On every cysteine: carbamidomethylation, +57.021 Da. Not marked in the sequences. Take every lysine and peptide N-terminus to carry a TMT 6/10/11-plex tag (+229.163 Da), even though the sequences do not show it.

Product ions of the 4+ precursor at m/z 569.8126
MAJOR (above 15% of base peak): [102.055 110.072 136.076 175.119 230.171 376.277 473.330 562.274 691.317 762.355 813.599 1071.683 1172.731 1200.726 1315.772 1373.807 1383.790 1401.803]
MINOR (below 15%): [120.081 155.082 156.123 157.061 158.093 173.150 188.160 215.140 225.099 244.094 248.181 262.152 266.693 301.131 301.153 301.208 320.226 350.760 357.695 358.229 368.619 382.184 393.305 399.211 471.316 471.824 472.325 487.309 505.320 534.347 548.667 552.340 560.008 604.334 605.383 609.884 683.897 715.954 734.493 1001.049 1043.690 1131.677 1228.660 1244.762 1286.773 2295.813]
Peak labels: {"y_1 +R": 175.12, "y_2 +S": 262.15, "y_3 +H": 399.21, "y_4 +Y": 562.27, "y_5 +E": 691.32, "y_6 +A": 762.36, "b_2^2 +KI": 350.76, "b_3 +L": 813.60, "b_4^2 +E": 471.82, "b_5 +E": 1071.68, "b_6 +E": 1200.73, "b_8 +NS": 1401.80, "y_1-NH3": 158.09, "y_3-NH3": 382.18, "b_8-H2O": 1383.79, "a_5": 1043.69, "a_6": 1172.73, "a_8": 1373.81, "int HS": 225.10, "int EN": 244.09, "int YH": 301.13, "imm E": 102.06, "imm H": 110.07, "imm Y": 136.08, "whole tag": 230.17, "b_4^2+i": 472.33}
Candidates:
* KILEEENSLAEYHSR	99%
Formula: C94[13C]8H164N24[15N]2O32; Calculated mass: 2275.2214 Da; Mass error: -0.0 ppm; Backbone bonds with an ion: 12 of 14; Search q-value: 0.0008; Protein: Activating signal cointegrator 1 (TRIP4, Q15650); Species: Homo sapiens; Neutral mass: 2275.221 Da

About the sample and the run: The specimen is from Homo sapiens. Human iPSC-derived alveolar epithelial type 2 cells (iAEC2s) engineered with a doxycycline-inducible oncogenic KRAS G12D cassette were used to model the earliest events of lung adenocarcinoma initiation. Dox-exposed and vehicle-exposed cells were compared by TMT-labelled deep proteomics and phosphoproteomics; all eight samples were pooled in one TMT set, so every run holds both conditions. Peptides were produced with trypsin as the protease. Acquisition was done on Q Exactive HF-X. Charge deconvolution was applied to those fragments whose charge was readable.